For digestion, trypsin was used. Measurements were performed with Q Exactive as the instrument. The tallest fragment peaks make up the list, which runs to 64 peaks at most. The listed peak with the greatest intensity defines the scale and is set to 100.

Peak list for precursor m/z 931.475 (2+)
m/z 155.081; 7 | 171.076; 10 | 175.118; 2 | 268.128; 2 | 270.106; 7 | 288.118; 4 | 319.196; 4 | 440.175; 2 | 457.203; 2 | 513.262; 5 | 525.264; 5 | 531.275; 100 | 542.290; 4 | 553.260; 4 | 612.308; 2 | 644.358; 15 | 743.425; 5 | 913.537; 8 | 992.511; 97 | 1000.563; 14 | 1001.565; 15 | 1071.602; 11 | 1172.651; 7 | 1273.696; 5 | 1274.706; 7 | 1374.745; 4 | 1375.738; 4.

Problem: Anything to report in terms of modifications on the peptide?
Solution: No modifications to list.

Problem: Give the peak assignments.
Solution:
| m/z | ion |
|---|---|
| 270.106 | b3-H2O |
| 288.118 | b3 |
| 319.196 | y3 |
| 513.262 | y5-H2O |
| 531.275 | y5 |
| 644.358 | y6 |
| 743.425 | y7 |
| 913.537 | y9 |
| 1000.563 | y10 |
| 1001.565 | y10 13C |
| 1071.602 | y11 |
| 1172.651 | y12 |
| 1273.696 | y13 |
| 1274.706 | y13 13C |
| 1374.745 | y14 |
| 1375.738 | y14 13C |

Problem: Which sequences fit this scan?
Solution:
* ASEAETTTASGIVIPDTAK	99%

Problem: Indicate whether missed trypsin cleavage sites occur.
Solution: No.